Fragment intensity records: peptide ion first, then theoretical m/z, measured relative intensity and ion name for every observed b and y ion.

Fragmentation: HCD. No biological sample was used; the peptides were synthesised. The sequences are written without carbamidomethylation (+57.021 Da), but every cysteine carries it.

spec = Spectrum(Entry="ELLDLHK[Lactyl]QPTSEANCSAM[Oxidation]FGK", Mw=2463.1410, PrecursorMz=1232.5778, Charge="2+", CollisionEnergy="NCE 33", peakList={
    147.1128: (168, "y(1)"),
    243.1339: (140, "b(2)"),
    356.2180: (550, "b(3)"),
    471.2449: (157, "b(4)"),
    584.3290: (260, "b(5)"),
    656.3073: (18, "y(6)"),
    721.3879: (999, "b(6)"),
    1146.6154: (59, "b(9)")
})

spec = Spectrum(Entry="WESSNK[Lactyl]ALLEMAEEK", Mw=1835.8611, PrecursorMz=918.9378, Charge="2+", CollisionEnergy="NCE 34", peakList={
    147.1128: (480, "y(1)"),
    276.1554: (396, "y(2)"),
    316.1292: (588, "b(2)"),
    403.1612: (318, "b(3)"),
    405.1980: (218, "y(3)"),
    476.2351: (499, "y(4)"),
    604.2361: (230, "b(5)"),
    607.2756: (836, "y(5)"),
    736.3182: (711, "y(6)"),
    849.4022: (870, "y(7)"),
    962.4863: (799, "y(8)"),
    1033.5234: (999, "y(9)"),
    1233.6395: (234, "y(10)"),
    1521.7465: (518, "y(13)")
})

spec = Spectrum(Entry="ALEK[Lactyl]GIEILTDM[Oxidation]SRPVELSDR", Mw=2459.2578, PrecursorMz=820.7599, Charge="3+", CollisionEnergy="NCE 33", peakList={
    175.1190: (407, "y(1)"),
    185.1284: (386, "b(2)"),
    290.1459: (32, "y(2)"),
    314.1711: (85, "b(3)"),
    490.2620: (92, "y(4)"),
    514.2871: (76, "b(4)"),
    571.3086: (212, "b(5)"),
    603.3008: (232, "y(10)^2+"),
    660.8143: (54, "y(11)^2+"),
    684.3926: (39, "b(6)"),
    711.3381: (164, "y(12)^2+"),
    767.8801: (322, "y(13)^2+"),
    815.4258: (121, "y(7)"),
    824.4222: (300, "y(14)^2+"),
    888.9435: (588, "y(15)^2+"),
    945.4855: (261, "y(16)^2+"),
    973.9962: (999, "y(17)^2+"),
    1042.5508: (392, "b(18)^2+"),
    1074.0543: (238, "y(18)^2+"),
    1138.5756: (299, "y(19)^2+")
})

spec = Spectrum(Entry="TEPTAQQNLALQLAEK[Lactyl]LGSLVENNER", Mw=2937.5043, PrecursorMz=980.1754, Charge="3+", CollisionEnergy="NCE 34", peakList={
    175.1190: (94, "y(1)"),
    231.0975: (65, "b(2)"),
    304.1616: (30, "y(2)"),
    418.2045: (46, "y(3)"),
    429.1980: (12, "b(4)"),
    500.2351: (22, "b(5)"),
    532.2474: (194, "y(4)"),
    628.2937: (32, "b(6)"),
    661.2900: (245, "y(5)"),
    756.3522: (26, "b(7)"),
    760.3584: (349, "y(6)"),
    870.3952: (23, "b(8)"),
    873.4424: (152, "y(7)"),
    960.4745: (238, "y(8)"),
    983.4792: (81, "b(9)"),
    1017.4960: (999, "y(9)"),
    1054.5164: (95, "b(10)"),
    1130.5801: (318, "y(10)"),
    1167.6005: (57, "b(11)"),
    1295.6591: (65, "b(12)"),
    1330.6962: (103, "y(11)"),
    1408.7430: (38, "b(13)"),
    1459.7388: (102, "y(12)"),
    1479.7802: (24, "b(14)"),
    1530.7759: (76, "y(13)"),
    1608.8228: (40, "b(15)"),
    1643.8599: (17, "y(14)")
})